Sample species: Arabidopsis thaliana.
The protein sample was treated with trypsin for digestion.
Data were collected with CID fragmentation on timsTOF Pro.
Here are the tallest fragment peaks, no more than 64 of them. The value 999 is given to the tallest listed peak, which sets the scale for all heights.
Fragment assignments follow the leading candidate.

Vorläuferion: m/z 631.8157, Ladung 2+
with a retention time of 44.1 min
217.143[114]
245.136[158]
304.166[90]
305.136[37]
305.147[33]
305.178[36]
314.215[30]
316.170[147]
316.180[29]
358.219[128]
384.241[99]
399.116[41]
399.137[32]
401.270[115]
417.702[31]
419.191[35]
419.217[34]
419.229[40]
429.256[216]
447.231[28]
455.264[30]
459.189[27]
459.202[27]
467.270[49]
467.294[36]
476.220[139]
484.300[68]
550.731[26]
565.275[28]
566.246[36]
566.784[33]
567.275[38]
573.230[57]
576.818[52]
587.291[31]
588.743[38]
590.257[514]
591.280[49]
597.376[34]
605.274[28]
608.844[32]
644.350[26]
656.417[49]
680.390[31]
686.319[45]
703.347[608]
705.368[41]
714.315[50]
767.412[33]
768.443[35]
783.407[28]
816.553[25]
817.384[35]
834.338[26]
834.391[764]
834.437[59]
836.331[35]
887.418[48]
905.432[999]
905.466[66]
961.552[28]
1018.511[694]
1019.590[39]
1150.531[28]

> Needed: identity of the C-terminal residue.
Arginine, i.e. R.

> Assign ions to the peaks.
217.143 [a2], 245.136 [b2], 304.166 [y2], 358.219 [b3], 417.702 [y7++], 419.191 [y3], 429.256 [b4], 459.189 [y4-NH3], 476.220 [y4], 573.230 [y5-NH3], 590.257 [y5], 686.319 [y6-NH3], 703.347 [y6], 834.391 [y7], 887.418 [y8-H2O], 905.432 [y8], 1018.511 [y9]

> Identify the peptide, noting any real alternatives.
LMIAMLNGDER
How sure: near certain
Also possible: none found

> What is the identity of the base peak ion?
Peak at m/z 905.432, assigned y8: the last 8 residues (AMLNGDER), charge 1+.

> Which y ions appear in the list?
y2, y3, y4, y5, y6, y7, y8 and y9.